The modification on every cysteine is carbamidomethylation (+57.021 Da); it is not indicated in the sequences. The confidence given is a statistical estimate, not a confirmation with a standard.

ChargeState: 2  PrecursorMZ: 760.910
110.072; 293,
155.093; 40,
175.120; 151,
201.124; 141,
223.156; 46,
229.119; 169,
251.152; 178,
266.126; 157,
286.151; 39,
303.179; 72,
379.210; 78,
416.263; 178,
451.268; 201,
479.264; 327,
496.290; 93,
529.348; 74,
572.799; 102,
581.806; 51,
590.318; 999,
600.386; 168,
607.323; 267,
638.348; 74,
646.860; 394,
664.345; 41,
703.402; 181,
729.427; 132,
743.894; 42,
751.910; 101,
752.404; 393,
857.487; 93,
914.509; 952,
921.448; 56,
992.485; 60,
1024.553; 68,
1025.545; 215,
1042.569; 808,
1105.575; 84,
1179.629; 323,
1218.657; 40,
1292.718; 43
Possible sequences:
1. N(deam)ILHQGQEAILQR - 99%
Molecular formula: C65H109N21O21; Bond coverage: 12 of 12; Precursor neutral mass: 1519.805 Da
Peak identities:
110.072; 293 = Imm-H,
155.093; 40 = ?,
175.120; 151 = y1,
201.124; 141 = a2,
223.156; 46 = internal LH-CO,
229.119; 169 = b2,
251.152; 178 = internal LH,
266.126; 157 = internal HQ,
286.151; 39 = y2-NH3,
303.179; 72 = y2,
379.210; 78 = internal LHQ,
416.263; 178 = y3,
451.268; 201 = a4,
479.264; 327 = b4,
496.290; 93 = ?,
529.348; 74 = y4,
572.799; 102 = ?,
581.806; 51 = y10-NH3++,
590.318; 999 = y10++,
600.386; 168 = y5,
607.323; 267 = b5,
638.348; 74 = y11-NH3++,
646.860; 394 = y11++,
664.345; 41 = b6,
703.402; 181 = y12++,
729.427; 132 = y6,
743.894; 42 = ?,
751.910; 101 = p-H2O++,
752.404; 393 = p-NH3++,
857.487; 93 = y7,
914.509; 952 = y8,
921.448; 56 = b8,
992.485; 60 = b9,
1024.553; 68 = y9-H2O,
1025.545; 215 = y9-NH3,
1042.569; 808 = y9,
1105.575; 84 = b10,
1179.629; 323 = y10,
1218.657; 40 = b11,
1292.718; 43 = y11

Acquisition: The sample analysed here came from Homo sapiens. Digestion enzyme: trypsin. Fragmentation was done with HCD.